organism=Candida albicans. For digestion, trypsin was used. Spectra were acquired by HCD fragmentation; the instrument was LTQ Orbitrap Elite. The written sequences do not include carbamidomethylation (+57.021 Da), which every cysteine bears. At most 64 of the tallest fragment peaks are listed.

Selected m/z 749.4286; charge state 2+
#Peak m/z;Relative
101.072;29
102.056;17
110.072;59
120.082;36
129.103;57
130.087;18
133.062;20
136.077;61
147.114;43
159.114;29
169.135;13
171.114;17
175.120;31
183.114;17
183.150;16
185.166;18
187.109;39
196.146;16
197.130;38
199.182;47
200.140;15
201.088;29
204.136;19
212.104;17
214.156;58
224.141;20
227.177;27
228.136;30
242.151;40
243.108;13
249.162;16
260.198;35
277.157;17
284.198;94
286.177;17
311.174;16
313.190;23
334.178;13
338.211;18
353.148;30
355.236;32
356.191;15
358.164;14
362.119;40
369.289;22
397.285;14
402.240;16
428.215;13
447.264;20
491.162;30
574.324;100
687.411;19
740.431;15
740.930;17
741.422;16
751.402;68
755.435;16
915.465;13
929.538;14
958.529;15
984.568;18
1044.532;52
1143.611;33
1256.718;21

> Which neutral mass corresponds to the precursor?
That works out to 1496.843 Da: (m/z − 1.00728) × 2.

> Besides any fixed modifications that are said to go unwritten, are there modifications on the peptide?
None to report.

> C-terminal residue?
Lysine, K.

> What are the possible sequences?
{"QLLVDLEIPSKDK": "strong"}

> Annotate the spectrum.
574.32 [y5], 214.16 [a2], 129.10 [y1-H2O], 147.11 [y1], 242.15 [b2], 355.24 [b3], 101.07 [a1], 313.19 [internal PSK], 1256.72 [y11], 224.14 [b2-H2O], 687.41 [y6], 338.21 [b3-NH3], 130.09 [y1-NH3], 740.93 [precursor-H2O 2+ M+1], 102.06 [Imm-E], 740.43 [precursor-H2O 2+], 929.54 [y8], 358.16 [internal DLE], 428.22 [internal PSKD]

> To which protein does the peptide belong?
Bifunctional AAA family ATPase chaperone/translocase (CAALFM_CR05970CA, Q5A283), residues 69 to 81.